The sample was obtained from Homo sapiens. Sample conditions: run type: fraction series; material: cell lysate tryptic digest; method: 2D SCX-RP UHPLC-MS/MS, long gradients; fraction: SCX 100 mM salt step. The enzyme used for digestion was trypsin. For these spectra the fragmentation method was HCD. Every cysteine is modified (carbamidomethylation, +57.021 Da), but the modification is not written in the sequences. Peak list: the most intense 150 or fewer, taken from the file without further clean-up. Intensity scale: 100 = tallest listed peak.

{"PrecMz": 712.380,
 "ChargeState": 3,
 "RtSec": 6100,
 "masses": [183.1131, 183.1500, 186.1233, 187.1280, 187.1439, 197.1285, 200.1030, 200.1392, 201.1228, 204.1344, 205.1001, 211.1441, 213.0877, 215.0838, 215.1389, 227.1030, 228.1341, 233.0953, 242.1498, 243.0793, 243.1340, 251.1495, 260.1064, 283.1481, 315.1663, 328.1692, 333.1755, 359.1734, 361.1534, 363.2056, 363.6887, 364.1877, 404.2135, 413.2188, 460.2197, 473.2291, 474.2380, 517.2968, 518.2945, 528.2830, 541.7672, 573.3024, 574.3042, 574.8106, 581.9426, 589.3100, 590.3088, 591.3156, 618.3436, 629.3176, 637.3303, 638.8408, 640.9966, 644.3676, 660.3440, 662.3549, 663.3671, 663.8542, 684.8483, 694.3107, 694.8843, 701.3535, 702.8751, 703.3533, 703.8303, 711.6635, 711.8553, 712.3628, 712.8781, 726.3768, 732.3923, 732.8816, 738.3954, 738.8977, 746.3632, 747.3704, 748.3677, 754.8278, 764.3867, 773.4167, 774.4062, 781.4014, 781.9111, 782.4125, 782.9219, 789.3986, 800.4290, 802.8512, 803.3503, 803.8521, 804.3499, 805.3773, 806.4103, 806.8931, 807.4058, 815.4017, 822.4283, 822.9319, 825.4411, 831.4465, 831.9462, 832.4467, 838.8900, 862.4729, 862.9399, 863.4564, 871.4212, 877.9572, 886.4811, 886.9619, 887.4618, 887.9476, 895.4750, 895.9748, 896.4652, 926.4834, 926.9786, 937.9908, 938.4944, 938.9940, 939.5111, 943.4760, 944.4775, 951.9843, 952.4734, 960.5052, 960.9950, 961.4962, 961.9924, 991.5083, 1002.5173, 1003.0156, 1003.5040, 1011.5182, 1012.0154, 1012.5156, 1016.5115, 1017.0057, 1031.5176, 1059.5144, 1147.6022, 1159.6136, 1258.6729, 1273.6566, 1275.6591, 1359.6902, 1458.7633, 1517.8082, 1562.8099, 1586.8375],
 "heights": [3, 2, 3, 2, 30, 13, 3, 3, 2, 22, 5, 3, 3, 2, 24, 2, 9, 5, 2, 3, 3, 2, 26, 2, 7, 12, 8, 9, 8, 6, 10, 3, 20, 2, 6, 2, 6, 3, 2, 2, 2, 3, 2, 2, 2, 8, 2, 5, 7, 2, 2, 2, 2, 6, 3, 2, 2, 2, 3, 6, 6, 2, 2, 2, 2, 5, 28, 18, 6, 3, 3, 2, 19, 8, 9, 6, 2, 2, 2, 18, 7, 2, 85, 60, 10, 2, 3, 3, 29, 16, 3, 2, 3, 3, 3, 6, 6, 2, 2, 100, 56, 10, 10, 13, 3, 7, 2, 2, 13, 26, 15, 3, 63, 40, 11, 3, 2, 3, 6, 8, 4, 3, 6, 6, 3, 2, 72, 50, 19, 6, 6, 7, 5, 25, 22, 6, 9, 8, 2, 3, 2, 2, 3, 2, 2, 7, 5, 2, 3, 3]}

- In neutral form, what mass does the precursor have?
  M = (m/z − 1.00728) × 3 = 2134.118 Da.

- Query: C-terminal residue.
  Residue: lysine (K).

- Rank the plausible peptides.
  #1 LTMQVSSLQREPFTIAQ[Deamidated]GK | 0.99

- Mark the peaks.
  204.1344 (y2), 333.1755 (y3), 404.2135 (y4), 517.2968 (y5), 618.3436 (y6), 862.4729 (y8), 991.5083 (y9), 1147.6022 (y10), 1275.6591 (y11), 694.8843 (y12++), 738.3954 (y13++), 1562.8099 (y14), 781.9111 (y14++), 831.4465 (y15++), 895.4750 (y16++), 960.9950 (y17++), 640.9966 (y17+++), 1011.5182 (y18++), 215.1389 (b2), 474.2380 (b4), 573.3024 (b5), 660.3440 (b6), 1273.6566 (b11), 637.3303 (b11++), 186.1233 (y2-H2O), 315.1663 (y3-H2O), 1458.7633 (y13-NH3), 886.9619 (y16-NH3++), 951.9843 (y17-H2O++), 952.4734 (y17-NH3++), 1002.5173 (y18-H2O++), 197.1285 (b2-H2O), 328.1692 (b3-H2O), 187.1439 (a2), 183.1131 (int SL-H2O), 200.1392 (int QV-CO), 201.1228 (int SL), 205.1001 (int TM-CO), 215.0838 (int TM-H2O), 227.1030 (int EP), 228.1341 (int QV), 233.0953 (int TM), 242.1498 (int LQ), 260.1064 (int MQ), 359.1734 (int MQV), 361.1534 (int TMQ), 460.2197 (int TMQV), 574.3042 (b5 isotope), 738.8977 (y13++ isotope), 782.4125 (y14++ isotope), 831.9462 (y15++ isotope), 832.4467 (y15++ 2nd isotope), 887.4618 (y16-NH3++ isotope), 895.9748 (y16++ isotope), 961.4962 (y17++ isotope), 961.9924 (y17++ 2nd isotope), 1003.0156 (y18-H2O++ isotope), 1012.0154 (y18++ isotope), 1012.5156 (y18++ 2nd isotope)